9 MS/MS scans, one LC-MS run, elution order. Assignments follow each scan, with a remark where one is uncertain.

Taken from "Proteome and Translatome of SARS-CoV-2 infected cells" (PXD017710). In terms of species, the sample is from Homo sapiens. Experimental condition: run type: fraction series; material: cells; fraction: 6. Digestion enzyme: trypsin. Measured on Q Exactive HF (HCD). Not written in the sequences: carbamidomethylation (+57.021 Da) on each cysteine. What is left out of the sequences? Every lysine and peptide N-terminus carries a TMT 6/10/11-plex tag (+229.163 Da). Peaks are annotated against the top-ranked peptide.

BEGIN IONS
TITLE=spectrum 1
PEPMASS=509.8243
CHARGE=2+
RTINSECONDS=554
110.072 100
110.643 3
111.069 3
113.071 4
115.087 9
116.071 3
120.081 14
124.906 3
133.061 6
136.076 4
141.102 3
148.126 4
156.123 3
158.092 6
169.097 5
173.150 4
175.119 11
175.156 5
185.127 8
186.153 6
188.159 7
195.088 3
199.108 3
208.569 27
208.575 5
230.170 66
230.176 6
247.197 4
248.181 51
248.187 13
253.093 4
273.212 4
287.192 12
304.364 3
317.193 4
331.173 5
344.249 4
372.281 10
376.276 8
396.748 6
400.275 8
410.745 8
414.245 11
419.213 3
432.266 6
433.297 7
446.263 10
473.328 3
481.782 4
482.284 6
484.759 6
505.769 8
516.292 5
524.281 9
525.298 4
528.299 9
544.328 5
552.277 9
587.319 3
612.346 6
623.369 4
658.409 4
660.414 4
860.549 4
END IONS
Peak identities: no ion series assigned
Peptide candidates: no reliable match

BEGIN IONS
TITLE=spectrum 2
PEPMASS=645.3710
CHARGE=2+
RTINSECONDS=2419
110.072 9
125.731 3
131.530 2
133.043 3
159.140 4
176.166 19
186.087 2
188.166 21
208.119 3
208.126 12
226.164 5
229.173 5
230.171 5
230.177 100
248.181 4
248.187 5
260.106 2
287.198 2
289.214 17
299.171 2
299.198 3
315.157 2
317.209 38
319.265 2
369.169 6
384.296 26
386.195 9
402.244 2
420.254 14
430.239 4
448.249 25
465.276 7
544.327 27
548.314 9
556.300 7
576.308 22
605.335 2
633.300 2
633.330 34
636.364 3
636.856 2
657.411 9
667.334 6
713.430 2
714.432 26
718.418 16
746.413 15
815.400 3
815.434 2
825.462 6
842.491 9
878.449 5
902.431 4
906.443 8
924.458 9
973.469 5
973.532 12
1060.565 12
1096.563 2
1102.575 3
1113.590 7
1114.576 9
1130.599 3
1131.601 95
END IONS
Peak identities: no ion series assigned
Peptide candidates: none found

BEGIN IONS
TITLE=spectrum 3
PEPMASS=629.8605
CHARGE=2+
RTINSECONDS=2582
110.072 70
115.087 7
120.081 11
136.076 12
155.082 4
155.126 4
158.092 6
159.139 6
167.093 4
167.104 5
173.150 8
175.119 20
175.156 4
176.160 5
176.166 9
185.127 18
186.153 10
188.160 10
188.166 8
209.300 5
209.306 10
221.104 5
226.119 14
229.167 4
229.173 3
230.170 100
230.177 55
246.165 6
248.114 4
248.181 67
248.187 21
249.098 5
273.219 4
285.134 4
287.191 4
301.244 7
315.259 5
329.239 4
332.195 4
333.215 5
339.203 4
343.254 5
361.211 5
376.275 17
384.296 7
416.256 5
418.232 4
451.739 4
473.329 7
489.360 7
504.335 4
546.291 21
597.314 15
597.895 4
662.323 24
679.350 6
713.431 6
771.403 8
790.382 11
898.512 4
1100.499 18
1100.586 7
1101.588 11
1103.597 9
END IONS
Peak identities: 158.092 (y1-NH3) | 175.119 (y1) | 230.170 (intact tag) | 333.215 (a1) | 361.211 (b1) | 418.232 (b2) | 546.291 (b3) | 713.431 (y6) | 771.403 (b5) | 898.512 (y8)
Peptide candidates:
1. MGQPQITVR	0.60

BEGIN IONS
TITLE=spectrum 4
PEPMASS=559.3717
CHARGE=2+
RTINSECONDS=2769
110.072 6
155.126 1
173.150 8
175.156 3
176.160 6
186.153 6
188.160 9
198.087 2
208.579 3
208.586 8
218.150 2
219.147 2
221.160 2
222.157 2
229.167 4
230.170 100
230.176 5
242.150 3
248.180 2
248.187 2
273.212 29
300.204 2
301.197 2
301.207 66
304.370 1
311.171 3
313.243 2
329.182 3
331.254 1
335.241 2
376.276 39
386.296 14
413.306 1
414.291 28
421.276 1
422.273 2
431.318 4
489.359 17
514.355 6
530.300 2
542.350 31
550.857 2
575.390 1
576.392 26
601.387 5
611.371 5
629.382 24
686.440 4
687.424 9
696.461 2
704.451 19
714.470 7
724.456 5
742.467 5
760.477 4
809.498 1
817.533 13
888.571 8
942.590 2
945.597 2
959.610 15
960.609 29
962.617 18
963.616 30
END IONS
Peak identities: no ion series assigned
Peptide candidates: unassigned

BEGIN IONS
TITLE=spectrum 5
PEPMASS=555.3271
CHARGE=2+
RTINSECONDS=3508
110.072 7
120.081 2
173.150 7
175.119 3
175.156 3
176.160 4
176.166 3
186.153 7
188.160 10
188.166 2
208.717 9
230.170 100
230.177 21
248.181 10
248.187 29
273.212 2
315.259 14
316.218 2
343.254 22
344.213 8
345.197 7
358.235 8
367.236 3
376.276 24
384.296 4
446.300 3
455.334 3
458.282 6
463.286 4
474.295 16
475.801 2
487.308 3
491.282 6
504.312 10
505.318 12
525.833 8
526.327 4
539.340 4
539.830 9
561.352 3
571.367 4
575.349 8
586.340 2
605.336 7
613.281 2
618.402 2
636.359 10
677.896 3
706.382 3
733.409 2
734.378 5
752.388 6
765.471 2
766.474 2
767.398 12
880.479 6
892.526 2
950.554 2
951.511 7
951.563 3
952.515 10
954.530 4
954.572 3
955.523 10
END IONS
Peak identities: no ion series assigned
Peptide candidates: unknown

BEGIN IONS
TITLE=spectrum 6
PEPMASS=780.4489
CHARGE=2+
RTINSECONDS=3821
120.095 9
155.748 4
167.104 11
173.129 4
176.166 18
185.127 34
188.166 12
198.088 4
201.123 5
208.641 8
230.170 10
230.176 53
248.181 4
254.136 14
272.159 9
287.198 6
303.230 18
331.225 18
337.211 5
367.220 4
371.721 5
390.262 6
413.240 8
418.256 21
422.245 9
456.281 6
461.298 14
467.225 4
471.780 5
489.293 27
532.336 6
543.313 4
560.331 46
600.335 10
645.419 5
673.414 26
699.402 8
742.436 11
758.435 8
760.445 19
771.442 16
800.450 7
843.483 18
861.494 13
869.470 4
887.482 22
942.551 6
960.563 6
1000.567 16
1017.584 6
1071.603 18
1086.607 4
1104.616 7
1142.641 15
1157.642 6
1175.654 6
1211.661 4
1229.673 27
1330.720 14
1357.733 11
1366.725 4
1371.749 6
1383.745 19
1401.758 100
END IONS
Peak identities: no ion series assigned
Peptide candidates: none found

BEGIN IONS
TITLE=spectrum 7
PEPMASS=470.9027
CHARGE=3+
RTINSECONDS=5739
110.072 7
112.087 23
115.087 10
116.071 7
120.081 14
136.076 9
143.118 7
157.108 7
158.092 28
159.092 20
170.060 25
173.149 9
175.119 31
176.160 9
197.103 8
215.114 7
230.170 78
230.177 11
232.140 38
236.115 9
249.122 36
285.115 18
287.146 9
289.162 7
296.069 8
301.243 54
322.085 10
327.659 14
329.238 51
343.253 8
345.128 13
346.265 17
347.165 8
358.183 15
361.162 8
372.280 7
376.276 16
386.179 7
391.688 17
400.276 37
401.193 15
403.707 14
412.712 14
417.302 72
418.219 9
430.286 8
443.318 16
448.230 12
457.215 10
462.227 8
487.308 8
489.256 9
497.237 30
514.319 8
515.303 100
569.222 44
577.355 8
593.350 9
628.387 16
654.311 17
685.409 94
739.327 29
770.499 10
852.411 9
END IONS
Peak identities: no ion series assigned
Peptide candidates: no peptide assigned

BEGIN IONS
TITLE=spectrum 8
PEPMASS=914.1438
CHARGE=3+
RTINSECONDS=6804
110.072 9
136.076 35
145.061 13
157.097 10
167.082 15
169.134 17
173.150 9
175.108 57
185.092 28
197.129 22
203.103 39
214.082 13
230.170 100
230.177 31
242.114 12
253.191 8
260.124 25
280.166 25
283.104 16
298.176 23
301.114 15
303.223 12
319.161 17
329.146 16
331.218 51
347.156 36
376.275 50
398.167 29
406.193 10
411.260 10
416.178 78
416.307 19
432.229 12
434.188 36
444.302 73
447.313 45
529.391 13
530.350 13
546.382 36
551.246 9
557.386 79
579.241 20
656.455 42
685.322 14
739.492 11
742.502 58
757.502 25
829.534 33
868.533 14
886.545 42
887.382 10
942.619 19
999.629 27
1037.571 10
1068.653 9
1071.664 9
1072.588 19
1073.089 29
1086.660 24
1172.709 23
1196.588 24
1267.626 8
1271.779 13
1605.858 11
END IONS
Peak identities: no ion series assigned
Peptide candidates: unassigned

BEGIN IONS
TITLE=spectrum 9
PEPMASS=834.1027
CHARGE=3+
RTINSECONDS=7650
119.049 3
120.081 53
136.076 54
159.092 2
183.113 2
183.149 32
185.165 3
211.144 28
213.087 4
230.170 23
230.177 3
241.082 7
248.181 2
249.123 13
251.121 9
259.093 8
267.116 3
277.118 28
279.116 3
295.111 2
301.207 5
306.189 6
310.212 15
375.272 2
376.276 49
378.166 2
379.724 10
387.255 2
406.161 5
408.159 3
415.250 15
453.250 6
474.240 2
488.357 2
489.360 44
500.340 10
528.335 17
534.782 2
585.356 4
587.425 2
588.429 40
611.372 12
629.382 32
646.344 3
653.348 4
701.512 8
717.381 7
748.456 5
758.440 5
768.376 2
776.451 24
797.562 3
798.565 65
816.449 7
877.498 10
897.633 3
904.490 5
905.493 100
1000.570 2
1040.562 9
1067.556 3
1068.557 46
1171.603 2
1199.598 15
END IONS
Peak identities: no ion series assigned
Peptide candidates: unknown